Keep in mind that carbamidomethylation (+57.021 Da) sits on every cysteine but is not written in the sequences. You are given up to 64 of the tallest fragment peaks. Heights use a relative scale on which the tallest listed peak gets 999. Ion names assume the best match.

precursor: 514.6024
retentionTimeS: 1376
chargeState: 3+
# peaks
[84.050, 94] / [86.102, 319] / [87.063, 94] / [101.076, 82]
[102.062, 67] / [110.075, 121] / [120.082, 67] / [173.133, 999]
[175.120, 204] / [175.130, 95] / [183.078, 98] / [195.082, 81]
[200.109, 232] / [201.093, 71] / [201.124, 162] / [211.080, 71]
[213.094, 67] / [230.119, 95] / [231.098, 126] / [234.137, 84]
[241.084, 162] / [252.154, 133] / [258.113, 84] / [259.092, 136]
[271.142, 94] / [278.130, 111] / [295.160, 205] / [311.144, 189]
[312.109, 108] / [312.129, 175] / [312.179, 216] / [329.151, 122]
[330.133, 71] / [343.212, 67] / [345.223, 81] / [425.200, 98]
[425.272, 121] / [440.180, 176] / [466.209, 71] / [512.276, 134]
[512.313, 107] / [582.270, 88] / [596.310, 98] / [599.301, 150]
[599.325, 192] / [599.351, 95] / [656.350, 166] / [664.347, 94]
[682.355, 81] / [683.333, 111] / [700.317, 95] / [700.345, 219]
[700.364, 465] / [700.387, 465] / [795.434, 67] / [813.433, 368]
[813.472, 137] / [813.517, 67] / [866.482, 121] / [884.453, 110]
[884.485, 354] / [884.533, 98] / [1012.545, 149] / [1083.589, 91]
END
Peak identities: 173.133: a2+; 700.364: y6+; 884.485: y8+; 312.179: y2+; 295.160: y2-NH3+; 175.120: y1+; 599.325: y5+; 201.124: b2+; 1012.545: y9+; 813.472: y7+; 512.276: y4+; 329.151: internal-EAQ; 425.272: y3+; 866.482: y8-H2O+; 683.333: y6-NH3+; 271.142: internal-AQA; 1083.589: y10+; 682.355: y6-H2O+; 330.133: internal-EEA; 795.434: y7-H2O+
Rank 1: SLEEAQALTSSIHR (0.99)
Mods: none | Formula: C64H108N20O24 | Calculated monoisotopic mass: 1540.7845 Da | Explained intensity: 42% | Cleavages seen: 11 of 13 | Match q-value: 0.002 | Source protein: ATP-dependent Clp protease adapter protein ClpS (clpS, A0A2A6S778) | Measured neutral mass: 1540.785 Da

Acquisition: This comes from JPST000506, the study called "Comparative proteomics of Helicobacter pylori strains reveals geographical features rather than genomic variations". Experimental condition: organism: Helicobacter pylori. Proteins were digested with trypsin.